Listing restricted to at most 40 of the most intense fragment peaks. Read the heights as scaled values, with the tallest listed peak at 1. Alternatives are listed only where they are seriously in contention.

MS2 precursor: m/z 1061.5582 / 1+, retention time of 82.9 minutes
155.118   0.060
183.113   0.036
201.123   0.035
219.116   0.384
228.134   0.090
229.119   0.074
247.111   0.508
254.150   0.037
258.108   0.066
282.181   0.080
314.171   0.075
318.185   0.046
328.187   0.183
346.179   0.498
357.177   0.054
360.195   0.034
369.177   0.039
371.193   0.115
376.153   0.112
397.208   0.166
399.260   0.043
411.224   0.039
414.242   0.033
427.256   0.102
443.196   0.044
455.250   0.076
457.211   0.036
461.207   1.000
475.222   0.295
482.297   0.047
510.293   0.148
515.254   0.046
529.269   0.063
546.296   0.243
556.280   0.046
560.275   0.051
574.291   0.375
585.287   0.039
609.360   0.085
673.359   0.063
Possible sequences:
  M[+15.9949]VVDIVQEL (99%)
Elemental formula: C46H80N10O16S | Theoretical neutral mass: 1060.5474 Da | Precursor mass error: +3.3 ppm | Intensity explained: 81% | Backbone bonds with an ion: 5 of 8 | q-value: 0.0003 | Source protein: Pyridoxal kinase (PDXK, O00764) | Protein's organism: Homo sapiens | Neutral mass: 1060.551 Da | Residues the ladder does not order: M1-V2, Q7-L9
Ions assigned:
155.118   0.060 [?]
183.113   0.036 [b2-CH4SO]
201.123   0.035 [int DI-CO]
219.116   0.384 [a2]
228.134   0.090 [int VQ]
229.119   0.074 [int DI]
247.111   0.508 [b2]
254.150   0.037 [?]
258.108   0.066 [int QE]
282.181   0.080 [b3-CH4SO]
314.171   0.075 [int VVD]
318.185   0.046 [a3]
328.187   0.183 [int VDI]
346.179   0.498 [b3]
357.177   0.054 [int VQE]
360.195   0.034 [?]
369.177   0.039 [?]
371.193   0.115 [y3-H2O]
376.153   0.112 [?]
397.208   0.166 [b4-CH4SO]
399.260   0.043 [?]
411.224   0.039 [?]
414.242   0.033 [?]
427.256   0.102 [int VVDI]
443.196   0.044 [b4-H2O]
455.250   0.076 [?]
457.211   0.036 [?]
461.207   1.000 [b4]
475.222   0.295 [?]
482.297   0.047 [?]
510.293   0.148 [b5-CH4SO]
515.254   0.046 [?]
529.269   0.063 [?]
546.296   0.243 [a5]
556.280   0.046 [b5-H2O]
560.275   0.051 [?]
574.291   0.375 [b5]
585.287   0.039 [?]
609.360   0.085 [b6-CH4SO]
673.359   0.063 [b6]

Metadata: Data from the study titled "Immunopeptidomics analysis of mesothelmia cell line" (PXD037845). The sample is from Homo sapiens. Cryomilled cells lysed in IGEPAL buffer; HLA-I complexes captured with W6/32 antibody, eluted with 10% acetic acid, RP-HPLC fractionated into 48 fractions concatenated to 10; nanoLC C18 Orbitrap Fusion DDA, HCD, no enzyme. Digestion enzyme: none used. The instrument in this experiment was Orbitrap Fusion.